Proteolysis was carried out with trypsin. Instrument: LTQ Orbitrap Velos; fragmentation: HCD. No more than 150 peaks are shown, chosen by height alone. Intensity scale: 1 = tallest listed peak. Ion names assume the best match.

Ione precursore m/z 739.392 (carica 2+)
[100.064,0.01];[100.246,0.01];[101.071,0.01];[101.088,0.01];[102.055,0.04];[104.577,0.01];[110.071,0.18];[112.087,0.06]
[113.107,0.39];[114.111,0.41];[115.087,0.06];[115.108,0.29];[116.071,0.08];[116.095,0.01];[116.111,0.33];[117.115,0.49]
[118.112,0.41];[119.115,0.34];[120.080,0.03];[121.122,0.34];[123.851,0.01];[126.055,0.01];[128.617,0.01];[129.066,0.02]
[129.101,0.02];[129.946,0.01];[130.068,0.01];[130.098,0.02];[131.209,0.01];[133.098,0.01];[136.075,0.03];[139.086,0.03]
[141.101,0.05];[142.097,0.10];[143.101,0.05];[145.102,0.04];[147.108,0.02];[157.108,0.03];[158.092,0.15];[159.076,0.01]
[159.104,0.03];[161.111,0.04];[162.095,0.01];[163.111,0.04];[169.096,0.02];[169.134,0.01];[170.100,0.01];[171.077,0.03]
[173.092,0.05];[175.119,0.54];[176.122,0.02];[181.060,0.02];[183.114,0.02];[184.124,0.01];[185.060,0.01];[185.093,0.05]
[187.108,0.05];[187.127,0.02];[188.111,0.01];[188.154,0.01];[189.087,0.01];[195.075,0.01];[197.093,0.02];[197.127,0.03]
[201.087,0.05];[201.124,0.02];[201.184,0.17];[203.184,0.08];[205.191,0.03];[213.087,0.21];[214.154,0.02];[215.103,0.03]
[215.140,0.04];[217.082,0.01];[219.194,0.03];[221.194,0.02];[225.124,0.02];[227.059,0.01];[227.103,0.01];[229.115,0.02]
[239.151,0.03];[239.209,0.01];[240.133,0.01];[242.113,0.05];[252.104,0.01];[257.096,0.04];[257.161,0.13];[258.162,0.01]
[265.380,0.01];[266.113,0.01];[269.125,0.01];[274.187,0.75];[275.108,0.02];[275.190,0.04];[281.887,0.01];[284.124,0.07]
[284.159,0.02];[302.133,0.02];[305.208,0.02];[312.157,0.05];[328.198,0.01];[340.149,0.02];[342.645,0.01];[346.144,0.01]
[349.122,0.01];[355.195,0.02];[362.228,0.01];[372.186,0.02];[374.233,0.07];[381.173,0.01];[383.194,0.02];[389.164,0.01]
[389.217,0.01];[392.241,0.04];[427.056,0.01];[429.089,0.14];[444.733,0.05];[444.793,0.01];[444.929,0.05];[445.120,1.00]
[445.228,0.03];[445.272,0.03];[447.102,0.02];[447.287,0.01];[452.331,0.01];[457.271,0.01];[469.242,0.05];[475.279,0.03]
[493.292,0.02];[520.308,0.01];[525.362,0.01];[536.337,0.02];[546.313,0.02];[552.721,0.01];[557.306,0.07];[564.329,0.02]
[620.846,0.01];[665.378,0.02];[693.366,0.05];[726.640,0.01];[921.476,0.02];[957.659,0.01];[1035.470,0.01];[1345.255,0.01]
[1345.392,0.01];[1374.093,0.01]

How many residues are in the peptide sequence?
A total of 11 residues.

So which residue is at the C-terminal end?
Arginine (R)

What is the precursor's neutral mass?
Result 1476.769 Da; calc: (m/z − 1.00728) × 2.

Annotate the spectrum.
ion	m/z
y1	175.119
y2	274.187
y3	389.217
y5	557.306
b1	392.241
b2	493.292
b3	564.329
b4	693.366
b6	921.476
y1-H2O	157.108
y1-NH3	158.092
y2-NH3	257.161
y3-NH3	372.186
y4-NH3	469.242
b2-H2O	475.279
b3-H2O	546.313
a3	536.337
a4	665.378
internal DAP	284.124
internal TAE	302.133
internal PDV	312.157
internal APDV	383.194
immonium E	102.055
immonium R-NH3	112.087
intact tag	305.208
reporter	113.107
reporter	114.111
reporter	115.108
reporter	116.111
reporter	117.115
reporter	118.112
reporter	119.115
reporter	121.122
y1 iso1	176.122
y2-NH3 iso1	258.162
y2 iso1	275.190

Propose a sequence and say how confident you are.
* [iTRAQ8plex]-STAEIDAPDVR - firm, 99%

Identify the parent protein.
Dishevelled-binding antagonist of beta-catenin 3 (Dact3, M0R4J7, Rattus norvegicus), residues 510 to 520.

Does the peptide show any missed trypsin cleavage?
None present.

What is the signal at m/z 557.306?
That's y5 at m/z 557.306, in other words the last 5 residues (APDVR), charge 1+.

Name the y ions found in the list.
y1, y2, y3 and y5.